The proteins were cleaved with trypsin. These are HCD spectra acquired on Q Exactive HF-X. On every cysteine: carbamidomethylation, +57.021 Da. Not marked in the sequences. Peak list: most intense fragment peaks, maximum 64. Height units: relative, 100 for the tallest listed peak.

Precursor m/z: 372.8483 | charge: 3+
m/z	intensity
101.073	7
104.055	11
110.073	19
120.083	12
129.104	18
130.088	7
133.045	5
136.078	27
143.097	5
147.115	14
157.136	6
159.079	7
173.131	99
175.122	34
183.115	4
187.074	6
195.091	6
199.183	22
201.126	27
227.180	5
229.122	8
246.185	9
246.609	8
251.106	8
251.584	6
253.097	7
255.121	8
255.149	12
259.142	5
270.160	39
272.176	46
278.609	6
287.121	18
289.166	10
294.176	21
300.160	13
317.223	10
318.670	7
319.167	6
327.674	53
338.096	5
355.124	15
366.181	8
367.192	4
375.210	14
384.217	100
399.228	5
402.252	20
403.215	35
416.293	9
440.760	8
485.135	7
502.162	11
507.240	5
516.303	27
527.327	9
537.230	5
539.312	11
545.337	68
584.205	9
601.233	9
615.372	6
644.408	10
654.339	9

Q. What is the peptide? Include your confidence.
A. CGHM[Oxidation]VLMPR
How sure: 0.99

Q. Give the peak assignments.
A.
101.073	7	?
104.055	11	Imm-M
110.073	19	Imm-H
120.083	12	?
129.104	18	?
130.088	7	?
133.045	5	a1
136.078	27	?
143.097	5	?
147.115	14	?
157.136	6	?
159.079	7	?
173.131	99	?
175.122	34	y1
183.115	4	?
187.074	6	?
195.091	6	?
199.183	22	?
201.126	27	?
227.180	5	?
229.122	8	?
246.185	9	?
246.609	8	?
251.106	8	?
251.584	6	b4^2
253.097	7	?
255.121	8	?
255.149	12	y2-NH3
259.142	5	?
270.160	39	?
272.176	46	y2
278.609	6	?
287.121	18	?
289.166	10	?
294.176	21	?
300.160	13	?
317.223	10	?
318.670	7	?
319.167	6	?
327.674	53	?
338.096	5	?
355.124	15	b3
366.181	8	?
367.192	4	?
375.210	14	?
384.217	100	?
399.228	5	?
402.252	20	?
403.215	35	y3
416.293	9	?
440.760	8	?
485.135	7	?
502.162	11	b4
507.240	5	?
516.303	27	y4
527.327	9	?
537.230	5	b5-CH4SO
539.312	11	?
545.337	68	?
584.205	9	?
601.233	9	b5
615.372	6	y5
644.408	10	?
654.339	9	?
Looks chimeric with: TVEVAVK, 2+, precursor 373.23. Ions: y1 147.115, b2 201.126, y2 246.185, y3 317.223, y4 416.293, y5 545.337, y6 644.408